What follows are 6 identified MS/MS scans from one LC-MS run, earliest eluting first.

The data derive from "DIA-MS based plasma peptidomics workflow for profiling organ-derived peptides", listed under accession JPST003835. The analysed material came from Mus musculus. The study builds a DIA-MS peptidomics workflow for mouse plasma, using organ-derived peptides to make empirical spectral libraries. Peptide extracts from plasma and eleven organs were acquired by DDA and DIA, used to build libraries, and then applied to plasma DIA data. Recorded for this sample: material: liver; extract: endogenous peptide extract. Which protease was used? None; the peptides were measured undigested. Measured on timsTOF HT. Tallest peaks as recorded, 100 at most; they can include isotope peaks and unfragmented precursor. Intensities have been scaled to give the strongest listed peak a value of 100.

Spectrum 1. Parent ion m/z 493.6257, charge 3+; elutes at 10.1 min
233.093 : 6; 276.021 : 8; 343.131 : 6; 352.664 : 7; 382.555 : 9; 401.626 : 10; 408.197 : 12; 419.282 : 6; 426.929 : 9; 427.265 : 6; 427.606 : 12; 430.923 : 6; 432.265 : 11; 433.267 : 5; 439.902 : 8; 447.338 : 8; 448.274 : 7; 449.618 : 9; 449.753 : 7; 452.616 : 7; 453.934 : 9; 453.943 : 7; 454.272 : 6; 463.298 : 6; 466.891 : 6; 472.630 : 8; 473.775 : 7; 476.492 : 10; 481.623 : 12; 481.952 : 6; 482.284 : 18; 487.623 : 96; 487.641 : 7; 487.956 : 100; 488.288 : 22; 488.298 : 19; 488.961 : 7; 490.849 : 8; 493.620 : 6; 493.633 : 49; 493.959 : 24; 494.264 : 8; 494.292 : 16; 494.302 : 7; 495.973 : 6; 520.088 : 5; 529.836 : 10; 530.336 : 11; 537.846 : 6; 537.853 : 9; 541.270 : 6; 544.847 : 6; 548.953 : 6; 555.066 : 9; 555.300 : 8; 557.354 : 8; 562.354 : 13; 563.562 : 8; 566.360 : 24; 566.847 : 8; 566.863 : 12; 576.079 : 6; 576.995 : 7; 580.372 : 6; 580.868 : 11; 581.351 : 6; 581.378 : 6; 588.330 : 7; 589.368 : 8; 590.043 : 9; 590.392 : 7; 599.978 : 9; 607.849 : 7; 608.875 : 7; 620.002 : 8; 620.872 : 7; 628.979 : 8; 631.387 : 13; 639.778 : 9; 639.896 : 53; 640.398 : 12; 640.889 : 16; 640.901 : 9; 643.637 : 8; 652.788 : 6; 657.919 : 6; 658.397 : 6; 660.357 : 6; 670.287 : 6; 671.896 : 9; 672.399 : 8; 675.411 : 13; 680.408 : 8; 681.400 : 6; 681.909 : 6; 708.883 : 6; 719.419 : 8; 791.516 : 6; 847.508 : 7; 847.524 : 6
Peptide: EAFGKVKEKLKTT
Posterior probability: 99%
Mods: none
Taxon: Mus musculus
Interpreted peaks: y5 = 590.39 | y6 = 719.42 | y7 = 847.52 | y9 2+ = 537.85 | y10 2+ = 566.36 | y11 2+ = 639.90 | y11 3+ = 426.93 | y12 2+ = 675.41 | b12 2+ = 680.41 | y10-H2O 2+ = 557.35 | y11-NH3 2+ = 631.39 | b11-H2O 2+ = 620.87 | b12-NH3 2+ = 671.90 | precursor-H2O 3+ = 487.62 | precursor-NH3 3+ = 487.96 | precursor 3+ = 493.62 | y11 3+ isotope = 427.27 | precursor-NH3 3+ isotope = 488.29 | y10 2+ isotope = 566.86 | y11 2+ isotope = 640.40 | y11 2+ 2nd isotope = 640.90 | b12-NH3 2+ isotope = 672.40

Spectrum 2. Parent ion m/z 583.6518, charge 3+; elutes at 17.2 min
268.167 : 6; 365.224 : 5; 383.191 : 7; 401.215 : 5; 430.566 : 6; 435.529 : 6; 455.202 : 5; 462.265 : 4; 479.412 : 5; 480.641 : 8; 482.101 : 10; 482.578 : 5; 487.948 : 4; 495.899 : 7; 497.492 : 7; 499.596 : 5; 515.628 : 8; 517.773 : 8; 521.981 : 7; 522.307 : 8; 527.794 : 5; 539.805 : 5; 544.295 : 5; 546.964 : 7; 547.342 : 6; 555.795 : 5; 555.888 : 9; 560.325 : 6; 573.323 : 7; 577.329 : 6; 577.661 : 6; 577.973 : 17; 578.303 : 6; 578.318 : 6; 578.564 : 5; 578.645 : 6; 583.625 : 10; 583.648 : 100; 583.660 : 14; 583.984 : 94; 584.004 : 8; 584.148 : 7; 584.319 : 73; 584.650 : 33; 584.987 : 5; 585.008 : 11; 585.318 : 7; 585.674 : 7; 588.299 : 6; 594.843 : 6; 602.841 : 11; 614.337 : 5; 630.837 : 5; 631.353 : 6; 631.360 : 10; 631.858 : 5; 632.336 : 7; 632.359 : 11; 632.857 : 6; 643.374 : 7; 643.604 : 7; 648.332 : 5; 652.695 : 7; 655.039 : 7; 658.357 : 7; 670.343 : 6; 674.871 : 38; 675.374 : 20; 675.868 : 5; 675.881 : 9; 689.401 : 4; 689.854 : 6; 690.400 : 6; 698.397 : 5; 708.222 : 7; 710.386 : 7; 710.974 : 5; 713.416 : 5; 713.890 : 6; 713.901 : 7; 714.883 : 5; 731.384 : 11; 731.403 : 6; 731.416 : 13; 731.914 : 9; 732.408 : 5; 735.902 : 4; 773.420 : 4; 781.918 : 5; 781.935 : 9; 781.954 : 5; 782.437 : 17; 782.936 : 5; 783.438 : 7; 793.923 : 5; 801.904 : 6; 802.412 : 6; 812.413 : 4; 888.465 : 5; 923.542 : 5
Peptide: DATLSGKRMQSLSLNK
Posterior probability: 99%
Mods: none
Taxon: Mus musculus
Interpreted peaks: y10 2+ = 602.84 | y11 2+ = 631.35 | y12 2+ = 674.87 | y13 2+ = 731.42 | y14 2+ = 781.94 | b11 2+ = 588.30 | b15 2+ = 801.90 | y6-H2O = 643.37 | y14-NH3 2+ = 773.42 | b4-H2O = 383.19 | b8-NH3 = 812.41 | b14-H2O 2+ = 735.90 | precursor-NH3 3+ = 577.97 | precursor 3+ = 583.65 | precursor-NH3 3+ isotope = 578.30 | precursor 3+ isotope = 583.98 | precursor 3+ 2nd isotope = 584.32 | precursor 3+ 3rd isotope = 584.65 | y11 2+ isotope = 631.86 | y12 2+ isotope = 675.37 | y12 2+ 2nd isotope = 675.88 | y13 2+ isotope = 731.91 | b15 2+ isotope = 802.41

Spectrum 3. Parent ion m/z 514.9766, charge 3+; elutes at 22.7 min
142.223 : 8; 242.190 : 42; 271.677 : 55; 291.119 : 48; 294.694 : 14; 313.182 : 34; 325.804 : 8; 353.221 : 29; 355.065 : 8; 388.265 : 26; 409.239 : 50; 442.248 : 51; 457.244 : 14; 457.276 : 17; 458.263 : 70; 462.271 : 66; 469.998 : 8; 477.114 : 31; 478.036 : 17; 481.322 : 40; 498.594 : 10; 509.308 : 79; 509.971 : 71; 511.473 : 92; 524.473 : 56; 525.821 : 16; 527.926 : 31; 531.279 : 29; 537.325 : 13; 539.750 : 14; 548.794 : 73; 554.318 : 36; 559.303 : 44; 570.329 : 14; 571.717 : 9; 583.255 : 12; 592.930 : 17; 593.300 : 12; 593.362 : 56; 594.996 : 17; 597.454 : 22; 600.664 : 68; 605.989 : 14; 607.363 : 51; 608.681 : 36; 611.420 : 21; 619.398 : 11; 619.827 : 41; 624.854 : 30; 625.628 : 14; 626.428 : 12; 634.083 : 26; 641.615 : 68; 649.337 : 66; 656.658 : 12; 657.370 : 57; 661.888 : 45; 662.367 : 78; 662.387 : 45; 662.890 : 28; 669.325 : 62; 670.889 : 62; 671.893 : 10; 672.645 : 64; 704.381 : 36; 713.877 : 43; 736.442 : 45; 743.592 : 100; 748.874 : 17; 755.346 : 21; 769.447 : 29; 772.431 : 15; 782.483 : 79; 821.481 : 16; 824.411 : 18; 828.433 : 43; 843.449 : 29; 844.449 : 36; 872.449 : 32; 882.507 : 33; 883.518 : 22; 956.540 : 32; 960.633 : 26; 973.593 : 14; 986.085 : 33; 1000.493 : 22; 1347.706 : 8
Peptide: ARTQLSWLKKQLA
Posterior probability: 99%
Mods: none
Taxon: Mus musculus
Interpreted peaks: y8 = 973.59 | y12 2+ = 736.44 | b4 = 457.24 | b5 = 570.33 | b6 = 657.37 | b7 = 843.45 | b8 = 956.54 | b11 2+ = 670.89 | b11-H2O 2+ = 661.89 | b11-NH3 2+ = 662.37 | precursor-NH3 3+ = 509.31 | b11-H2O 2+ isotope = 662.39 | b11-H2O 2+ 2nd isotope = 662.89

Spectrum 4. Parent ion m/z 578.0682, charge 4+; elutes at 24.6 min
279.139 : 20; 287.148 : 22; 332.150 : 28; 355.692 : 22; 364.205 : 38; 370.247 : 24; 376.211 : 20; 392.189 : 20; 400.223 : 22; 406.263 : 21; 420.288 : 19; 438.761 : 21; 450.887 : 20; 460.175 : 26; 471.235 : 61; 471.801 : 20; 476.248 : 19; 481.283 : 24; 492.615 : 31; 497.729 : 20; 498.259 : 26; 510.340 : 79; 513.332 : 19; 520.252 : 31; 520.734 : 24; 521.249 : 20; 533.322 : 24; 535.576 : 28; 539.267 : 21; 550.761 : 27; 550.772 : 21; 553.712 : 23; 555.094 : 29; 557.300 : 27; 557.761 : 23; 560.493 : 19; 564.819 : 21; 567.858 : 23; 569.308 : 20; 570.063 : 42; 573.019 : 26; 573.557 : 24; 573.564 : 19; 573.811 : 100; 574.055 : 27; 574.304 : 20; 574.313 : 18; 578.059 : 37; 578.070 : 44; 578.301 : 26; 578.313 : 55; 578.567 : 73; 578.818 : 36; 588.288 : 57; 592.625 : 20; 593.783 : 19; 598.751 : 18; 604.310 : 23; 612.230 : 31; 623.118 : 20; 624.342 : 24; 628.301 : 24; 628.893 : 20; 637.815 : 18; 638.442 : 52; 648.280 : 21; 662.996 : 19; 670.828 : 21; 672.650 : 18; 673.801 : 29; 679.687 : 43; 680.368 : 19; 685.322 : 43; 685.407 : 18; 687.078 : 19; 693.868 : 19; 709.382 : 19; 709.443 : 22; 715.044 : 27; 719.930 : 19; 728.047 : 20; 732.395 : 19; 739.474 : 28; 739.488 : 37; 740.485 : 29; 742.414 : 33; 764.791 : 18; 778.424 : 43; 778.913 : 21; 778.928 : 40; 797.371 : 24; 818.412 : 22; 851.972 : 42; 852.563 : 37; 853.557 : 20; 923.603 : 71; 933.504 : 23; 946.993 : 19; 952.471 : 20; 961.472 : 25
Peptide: KGMKYFADDTQTALTKHLLK
Posterior probability: 90%
Mods: none
Taxon: Mus musculus
Interpreted peaks: y4 = 510.34 | y5 = 638.44 | y6 = 739.49 | y6 2+ = 370.25 | y7 = 852.56 | y8 = 923.60 | y13 2+ = 742.41 | b8 2+ = 471.24 | y10-H2O 2+ = 567.86 | b12-NH3 2+ = 685.32 | precursor-H2O 4+ = 573.56 | precursor-NH3 4+ = 573.81 | precursor 4+ = 578.07 | y6 isotope = 740.49

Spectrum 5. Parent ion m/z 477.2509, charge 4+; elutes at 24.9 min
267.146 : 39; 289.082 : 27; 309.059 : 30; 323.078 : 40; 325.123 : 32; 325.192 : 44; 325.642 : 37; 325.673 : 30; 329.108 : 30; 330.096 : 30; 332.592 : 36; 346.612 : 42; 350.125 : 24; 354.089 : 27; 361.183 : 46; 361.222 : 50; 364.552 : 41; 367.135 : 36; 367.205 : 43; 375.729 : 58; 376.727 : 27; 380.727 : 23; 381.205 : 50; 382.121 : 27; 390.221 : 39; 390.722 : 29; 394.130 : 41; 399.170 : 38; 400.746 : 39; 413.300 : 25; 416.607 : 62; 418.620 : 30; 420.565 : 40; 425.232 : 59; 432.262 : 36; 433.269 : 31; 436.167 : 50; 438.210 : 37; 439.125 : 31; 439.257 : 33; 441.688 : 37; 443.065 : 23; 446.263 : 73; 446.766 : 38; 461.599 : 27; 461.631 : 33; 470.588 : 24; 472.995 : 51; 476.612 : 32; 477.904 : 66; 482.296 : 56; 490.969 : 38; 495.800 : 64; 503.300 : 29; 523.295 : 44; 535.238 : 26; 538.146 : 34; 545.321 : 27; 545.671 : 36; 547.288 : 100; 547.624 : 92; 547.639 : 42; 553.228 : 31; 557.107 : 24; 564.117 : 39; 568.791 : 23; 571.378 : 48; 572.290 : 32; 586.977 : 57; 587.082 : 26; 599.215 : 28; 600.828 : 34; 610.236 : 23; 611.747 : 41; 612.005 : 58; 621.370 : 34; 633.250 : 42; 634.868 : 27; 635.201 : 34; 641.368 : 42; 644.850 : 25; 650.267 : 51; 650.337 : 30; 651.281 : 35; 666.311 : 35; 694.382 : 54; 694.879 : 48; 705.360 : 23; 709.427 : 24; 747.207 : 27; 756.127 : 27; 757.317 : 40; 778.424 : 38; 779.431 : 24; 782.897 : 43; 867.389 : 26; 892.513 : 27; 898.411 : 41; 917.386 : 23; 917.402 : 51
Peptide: KRGAEVHLVPWNHDFT
Posterior probability: 90%
Mods: none
Taxon: Mus musculus
Interpreted peaks: y13 2+ = 782.90 | b6 = 641.37 | b7 = 778.42 | b8 2+ = 446.26 | b9 2+ = 495.80 | b12 2+ = 694.38 | b14 3+ = 547.29 | b3-NH3 = 325.19 | b7-NH3 2+ = 381.21 | precursor-NH3 4+ = 473.00 | b8 2+ isotope = 446.77 | b14 3+ isotope = 547.62 | b12 2+ isotope = 694.88 | b7 isotope = 779.43

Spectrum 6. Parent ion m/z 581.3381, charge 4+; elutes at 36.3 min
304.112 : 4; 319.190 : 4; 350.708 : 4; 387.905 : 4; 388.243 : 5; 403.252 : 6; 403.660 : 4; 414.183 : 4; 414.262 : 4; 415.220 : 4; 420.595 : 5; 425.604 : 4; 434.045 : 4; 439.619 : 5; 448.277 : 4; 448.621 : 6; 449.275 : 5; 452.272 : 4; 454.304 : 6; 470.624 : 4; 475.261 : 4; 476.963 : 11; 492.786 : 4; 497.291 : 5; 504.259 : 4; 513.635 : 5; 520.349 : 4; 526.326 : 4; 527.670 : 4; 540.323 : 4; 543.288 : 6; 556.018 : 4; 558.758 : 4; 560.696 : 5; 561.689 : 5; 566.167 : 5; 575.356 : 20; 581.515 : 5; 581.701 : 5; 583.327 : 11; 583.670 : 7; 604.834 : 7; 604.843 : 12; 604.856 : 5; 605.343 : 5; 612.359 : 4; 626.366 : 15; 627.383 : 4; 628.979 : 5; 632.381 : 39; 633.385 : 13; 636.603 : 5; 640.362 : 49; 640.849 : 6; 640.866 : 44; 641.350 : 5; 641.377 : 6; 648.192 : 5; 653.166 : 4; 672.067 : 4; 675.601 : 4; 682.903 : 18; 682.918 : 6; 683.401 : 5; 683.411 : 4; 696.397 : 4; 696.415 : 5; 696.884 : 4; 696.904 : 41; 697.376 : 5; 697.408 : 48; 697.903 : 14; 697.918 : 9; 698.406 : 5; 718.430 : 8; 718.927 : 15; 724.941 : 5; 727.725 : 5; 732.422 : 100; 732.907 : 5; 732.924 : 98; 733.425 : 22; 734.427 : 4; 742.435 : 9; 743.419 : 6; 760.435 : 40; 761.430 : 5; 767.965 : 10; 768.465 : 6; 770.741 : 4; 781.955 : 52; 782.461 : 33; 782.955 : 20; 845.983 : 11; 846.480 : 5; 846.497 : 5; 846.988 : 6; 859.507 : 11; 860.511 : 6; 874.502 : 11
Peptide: ALPRGSRVEIEAIAVQGPFIKA
Posterior probability: 90%
Mods: none
Taxon: Mus musculus
Interpreted peaks: y5 = 575.36 | y6 = 632.38 | y7 = 760.44 | y8 = 859.51 | y14 2+ = 743.42 | b10 2+ = 540.32 | b11 2+ = 604.84 | b12 2+ = 640.36 | b13 2+ = 696.90 | b14 2+ = 732.42 | b15 2+ = 781.96 | b16 2+ = 845.98 | b17 2+ = 874.50 | b17 3+ = 583.33 | b9-NH3 2+ = 475.26 | b11 2+ isotope = 605.34 | y6 isotope = 633.39 | b12 2+ isotope = 640.87 | b13 2+ isotope = 697.41 | b13 2+ 2nd isotope = 697.90 | b13 2+ 3rd isotope = 698.41 | b14 2+ isotope = 732.92 | b14 2+ 2nd isotope = 733.43 | b15 2+ isotope = 782.46 | b16 2+ isotope = 846.48 | b16 2+ 2nd isotope = 846.99 | y8 isotope = 860.51